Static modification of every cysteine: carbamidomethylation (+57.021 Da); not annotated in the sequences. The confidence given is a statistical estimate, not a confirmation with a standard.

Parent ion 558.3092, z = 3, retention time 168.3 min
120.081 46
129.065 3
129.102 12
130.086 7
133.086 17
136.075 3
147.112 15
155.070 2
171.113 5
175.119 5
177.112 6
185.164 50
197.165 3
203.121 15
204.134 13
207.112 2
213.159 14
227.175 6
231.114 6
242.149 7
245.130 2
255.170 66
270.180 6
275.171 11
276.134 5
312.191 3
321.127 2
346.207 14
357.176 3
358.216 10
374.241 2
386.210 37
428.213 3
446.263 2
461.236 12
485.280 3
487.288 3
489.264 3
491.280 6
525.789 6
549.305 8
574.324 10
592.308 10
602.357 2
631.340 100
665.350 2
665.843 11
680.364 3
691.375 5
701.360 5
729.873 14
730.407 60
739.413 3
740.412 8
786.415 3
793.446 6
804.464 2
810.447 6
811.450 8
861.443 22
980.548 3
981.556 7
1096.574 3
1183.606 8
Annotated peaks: 129.102 -> y1-18 | 130.086 -> y1-17 | 147.112 -> y1 | 171.113 -> b1 | 204.134 -> y2 | 270.180 -> VGL internal | 275.171 -> y3 | 346.207 -> y4 | 357.176 -> GLDA internal | 358.216 -> ILM internal | 461.236 -> y5 | 574.324 -> y6 | 631.340 -> y7 | 691.375 -> b12-17^2 | 730.407 -> y8 | 861.443 -> y9
Top hit: (ac)-KQMRILMVGLDAAGK, 0.90
Chemical formula: C72H129N21O20S2 | Theoretical neutral mass: 1671.9164 Da | Bond coverage: 10 of 14

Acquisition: Species of origin: Homo sapiens. Proteolytic enzyme: trypsin. Fragmentation technique: HCD.